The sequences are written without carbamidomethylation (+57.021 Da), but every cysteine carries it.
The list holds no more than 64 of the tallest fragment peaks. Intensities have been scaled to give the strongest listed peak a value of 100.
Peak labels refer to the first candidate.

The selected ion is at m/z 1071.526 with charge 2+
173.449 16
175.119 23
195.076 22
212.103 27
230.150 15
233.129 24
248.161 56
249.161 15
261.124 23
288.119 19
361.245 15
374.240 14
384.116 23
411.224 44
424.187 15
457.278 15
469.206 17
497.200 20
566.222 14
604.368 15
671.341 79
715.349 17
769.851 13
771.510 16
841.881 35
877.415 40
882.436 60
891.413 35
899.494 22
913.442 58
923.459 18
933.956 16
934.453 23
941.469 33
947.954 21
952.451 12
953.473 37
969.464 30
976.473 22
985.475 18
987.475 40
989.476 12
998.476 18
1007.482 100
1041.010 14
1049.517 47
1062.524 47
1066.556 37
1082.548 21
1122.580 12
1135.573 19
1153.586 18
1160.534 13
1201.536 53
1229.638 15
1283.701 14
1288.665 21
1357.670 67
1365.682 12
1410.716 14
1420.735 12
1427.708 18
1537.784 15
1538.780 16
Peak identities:
248.161	y2
361.245	y3
604.368	y6
1427.708	y13
715.349	b6
769.851	b13^2+
841.881	b15^2+
891.413	b16^2+
947.954	b17^2+
998.476	b18^2+
230.150	y2-18
933.956	y17-18^2+
1160.534	b10-17
989.476	b18-18^2+
1062.524	p-18^2+
934.453	y17-18^2+ isotope
Peptide matches:
#1 TREGRDLYGEMTESGVITK (0.90)
Chemical formula: C89H148N26O33S | Calculated mass: 2141.0423 Da | Intensity explained: 22% | Bonds covered: 6 of 18 | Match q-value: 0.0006 | Protein match: ATP synthase subunit beta (atpD, Q8RGE2) | Protein positions: 183-201 | Species: Fusobacterium nucleatum | Order not fixed by the main ion series: T1-D6, L7-E13, S14-G15

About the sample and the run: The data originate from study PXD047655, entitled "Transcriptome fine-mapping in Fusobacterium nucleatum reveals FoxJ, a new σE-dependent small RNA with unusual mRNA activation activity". Source species: Fusobacterium nucleatum subsp. nucleatum ATCC 23726. Sample details: strain: ATCC 23726; material: cells; genome: NZ_CP028109.1. The peptides result from digestion with trypsin. Instrument and fragmentation method: Orbitrap Fusion, HCD.